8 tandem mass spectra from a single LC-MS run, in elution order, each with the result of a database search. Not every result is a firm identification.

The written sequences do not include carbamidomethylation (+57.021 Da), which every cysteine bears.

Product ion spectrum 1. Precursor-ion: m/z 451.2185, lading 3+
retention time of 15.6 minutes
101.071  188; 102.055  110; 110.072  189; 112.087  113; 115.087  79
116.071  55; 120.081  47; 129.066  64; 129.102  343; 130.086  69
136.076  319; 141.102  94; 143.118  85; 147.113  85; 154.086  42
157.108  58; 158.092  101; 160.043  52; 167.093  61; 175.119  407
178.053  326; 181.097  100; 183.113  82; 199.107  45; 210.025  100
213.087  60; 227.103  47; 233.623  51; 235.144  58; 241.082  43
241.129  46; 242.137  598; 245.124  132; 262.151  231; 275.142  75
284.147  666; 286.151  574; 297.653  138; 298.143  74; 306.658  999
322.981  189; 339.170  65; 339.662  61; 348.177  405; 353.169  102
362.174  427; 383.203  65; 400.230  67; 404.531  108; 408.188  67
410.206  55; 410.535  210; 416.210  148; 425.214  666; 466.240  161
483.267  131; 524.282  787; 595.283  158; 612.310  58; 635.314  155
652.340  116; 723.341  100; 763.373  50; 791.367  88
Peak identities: none made
Top hit: not identified

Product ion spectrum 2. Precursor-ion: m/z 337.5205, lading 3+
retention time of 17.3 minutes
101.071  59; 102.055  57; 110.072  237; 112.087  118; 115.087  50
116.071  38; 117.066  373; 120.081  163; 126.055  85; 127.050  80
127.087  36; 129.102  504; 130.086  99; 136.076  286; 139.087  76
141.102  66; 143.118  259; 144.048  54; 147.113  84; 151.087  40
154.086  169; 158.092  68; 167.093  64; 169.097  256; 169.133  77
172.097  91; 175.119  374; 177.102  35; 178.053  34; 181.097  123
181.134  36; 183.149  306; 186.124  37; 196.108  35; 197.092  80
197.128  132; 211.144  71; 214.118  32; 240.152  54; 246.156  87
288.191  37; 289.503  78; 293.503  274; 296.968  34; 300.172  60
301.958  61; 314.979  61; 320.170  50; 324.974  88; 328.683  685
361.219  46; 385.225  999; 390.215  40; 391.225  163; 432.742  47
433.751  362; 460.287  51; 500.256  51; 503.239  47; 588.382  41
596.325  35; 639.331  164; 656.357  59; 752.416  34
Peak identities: none made
Top hit: no reliable match

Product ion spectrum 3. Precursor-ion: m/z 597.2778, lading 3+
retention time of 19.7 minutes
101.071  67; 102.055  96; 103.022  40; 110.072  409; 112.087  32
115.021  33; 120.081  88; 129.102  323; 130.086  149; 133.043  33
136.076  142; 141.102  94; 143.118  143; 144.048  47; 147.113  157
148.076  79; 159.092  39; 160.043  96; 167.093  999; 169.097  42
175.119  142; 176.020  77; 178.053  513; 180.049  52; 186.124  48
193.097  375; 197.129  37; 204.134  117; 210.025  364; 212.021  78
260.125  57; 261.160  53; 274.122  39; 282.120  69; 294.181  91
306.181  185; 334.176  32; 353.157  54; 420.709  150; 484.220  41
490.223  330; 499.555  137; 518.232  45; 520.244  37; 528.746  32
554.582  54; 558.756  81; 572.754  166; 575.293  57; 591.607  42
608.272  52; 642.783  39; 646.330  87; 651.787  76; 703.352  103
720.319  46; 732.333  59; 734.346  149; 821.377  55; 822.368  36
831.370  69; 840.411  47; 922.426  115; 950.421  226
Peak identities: none made
Top hit: unidentified

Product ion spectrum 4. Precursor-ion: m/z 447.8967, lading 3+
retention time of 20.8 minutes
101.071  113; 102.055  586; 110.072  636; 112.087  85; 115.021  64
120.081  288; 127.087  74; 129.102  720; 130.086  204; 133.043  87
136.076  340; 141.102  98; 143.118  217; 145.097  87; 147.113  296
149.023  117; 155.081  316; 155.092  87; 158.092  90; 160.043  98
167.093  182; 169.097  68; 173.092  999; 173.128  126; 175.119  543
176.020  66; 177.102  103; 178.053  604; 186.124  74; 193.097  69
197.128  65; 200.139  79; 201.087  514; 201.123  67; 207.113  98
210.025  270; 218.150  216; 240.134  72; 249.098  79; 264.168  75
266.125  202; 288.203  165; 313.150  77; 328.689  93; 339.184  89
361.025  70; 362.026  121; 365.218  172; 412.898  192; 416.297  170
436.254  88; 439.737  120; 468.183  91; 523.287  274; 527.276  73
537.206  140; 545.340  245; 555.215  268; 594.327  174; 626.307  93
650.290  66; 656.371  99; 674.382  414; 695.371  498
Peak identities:
y1 +R	175.12
y2 +I	288.20
y3 +K	416.30
y4 +E	545.34
y5 +E	674.38
b2 +HQ	266.13
b4 +SD	468.18
b5 +S	555.22
y1-NH3	158.09
y3-NH3 2+	200.14
y4-H2O 2+	264.17
y5-H2O	656.37
y5-H2O 2+	328.69
b2-NH3	249.10
b5-H2O	537.21
b6-H2O	650.29
immonium Q	101.07
immonium E	102.06
immonium H	110.07
immonium R-NH3	112.09
Top hit: HQSDSIEEKIR
P(correct): 0.99
Likely interfering peptide: AETASAFAK, charge 2, m/z 448.23; its peaks: y1 147.11, b2 201.09, y2 218.15, y3 365.22, y4 436.25, y5 523.29, y6 594.33, y7 695.37

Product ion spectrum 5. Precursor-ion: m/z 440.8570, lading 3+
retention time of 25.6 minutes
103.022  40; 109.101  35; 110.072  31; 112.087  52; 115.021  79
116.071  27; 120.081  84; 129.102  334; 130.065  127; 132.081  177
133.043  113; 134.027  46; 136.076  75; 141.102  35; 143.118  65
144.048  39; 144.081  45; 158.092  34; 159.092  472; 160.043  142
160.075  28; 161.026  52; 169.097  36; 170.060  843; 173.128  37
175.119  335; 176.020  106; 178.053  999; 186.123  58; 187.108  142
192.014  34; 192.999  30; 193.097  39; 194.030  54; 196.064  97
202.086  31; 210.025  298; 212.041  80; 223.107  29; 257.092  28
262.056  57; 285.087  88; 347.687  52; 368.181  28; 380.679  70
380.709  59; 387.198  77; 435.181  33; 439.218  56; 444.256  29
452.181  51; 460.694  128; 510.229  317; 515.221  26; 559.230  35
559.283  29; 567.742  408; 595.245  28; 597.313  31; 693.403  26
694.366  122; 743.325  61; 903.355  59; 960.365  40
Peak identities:
y1 +R	175.12
y3 +PD	387.20
y6 2+ +GCR	380.68
y7 2+ +C	460.69
y8 2+ +V	510.23
y9 2+ +D	567.74
y1-NH3	158.09
y6-NH3	743.33
y7-NH3	903.36
y7-NH3 2+	452.18
y9-NH3 2+	559.23
parent-NH3 3+	435.18
immonium R-NH3	112.09
immonium C(cam)	133.04
immonium W	159.09
Top hit: WDVCGCRPDR
P(correct): 0.99

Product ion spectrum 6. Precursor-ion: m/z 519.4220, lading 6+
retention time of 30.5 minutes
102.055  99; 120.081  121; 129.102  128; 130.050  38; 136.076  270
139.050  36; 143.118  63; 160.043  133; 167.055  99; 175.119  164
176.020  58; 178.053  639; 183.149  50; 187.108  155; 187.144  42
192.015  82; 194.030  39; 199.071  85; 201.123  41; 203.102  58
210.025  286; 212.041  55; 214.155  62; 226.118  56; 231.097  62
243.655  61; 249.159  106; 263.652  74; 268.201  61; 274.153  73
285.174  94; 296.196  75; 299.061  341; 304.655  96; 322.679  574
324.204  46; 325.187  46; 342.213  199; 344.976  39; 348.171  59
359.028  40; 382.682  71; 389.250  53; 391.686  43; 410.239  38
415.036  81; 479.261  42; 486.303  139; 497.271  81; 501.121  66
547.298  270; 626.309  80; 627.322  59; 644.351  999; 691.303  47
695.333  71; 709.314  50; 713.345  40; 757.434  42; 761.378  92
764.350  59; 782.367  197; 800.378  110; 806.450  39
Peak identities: none made
Top hit: none found

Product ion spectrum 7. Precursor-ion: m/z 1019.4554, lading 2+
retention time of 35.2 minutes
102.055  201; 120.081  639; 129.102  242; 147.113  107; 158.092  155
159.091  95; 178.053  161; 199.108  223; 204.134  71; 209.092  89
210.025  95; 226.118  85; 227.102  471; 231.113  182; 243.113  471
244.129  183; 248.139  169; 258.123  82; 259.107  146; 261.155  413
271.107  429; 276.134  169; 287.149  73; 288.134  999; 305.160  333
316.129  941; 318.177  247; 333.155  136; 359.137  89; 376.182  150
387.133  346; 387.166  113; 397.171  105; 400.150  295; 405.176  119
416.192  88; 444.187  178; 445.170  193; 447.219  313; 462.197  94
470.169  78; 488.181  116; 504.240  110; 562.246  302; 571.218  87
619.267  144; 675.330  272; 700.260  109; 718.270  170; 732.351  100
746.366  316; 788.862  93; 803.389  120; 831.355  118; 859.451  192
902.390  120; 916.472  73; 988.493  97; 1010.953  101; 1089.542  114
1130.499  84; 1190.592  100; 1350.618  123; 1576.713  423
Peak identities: none made
Top hit: unidentified

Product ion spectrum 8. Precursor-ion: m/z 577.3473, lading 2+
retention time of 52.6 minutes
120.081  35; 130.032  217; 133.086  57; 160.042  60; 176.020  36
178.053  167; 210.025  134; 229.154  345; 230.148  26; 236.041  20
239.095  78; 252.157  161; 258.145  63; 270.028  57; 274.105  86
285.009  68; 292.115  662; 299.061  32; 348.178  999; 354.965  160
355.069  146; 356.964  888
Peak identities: none made
Top hit: not identified

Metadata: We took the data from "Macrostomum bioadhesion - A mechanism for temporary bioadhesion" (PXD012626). The specimen is from Macrostomum lignano. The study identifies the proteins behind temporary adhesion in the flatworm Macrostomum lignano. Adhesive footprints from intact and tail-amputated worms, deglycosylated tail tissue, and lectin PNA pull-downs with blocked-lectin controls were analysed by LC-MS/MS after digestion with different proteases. Experimental condition: strain: DV1; material: adhesive footprints. Protein cleavage by trypsin. MS/MS on Q Exactive, fragmentation by HCD.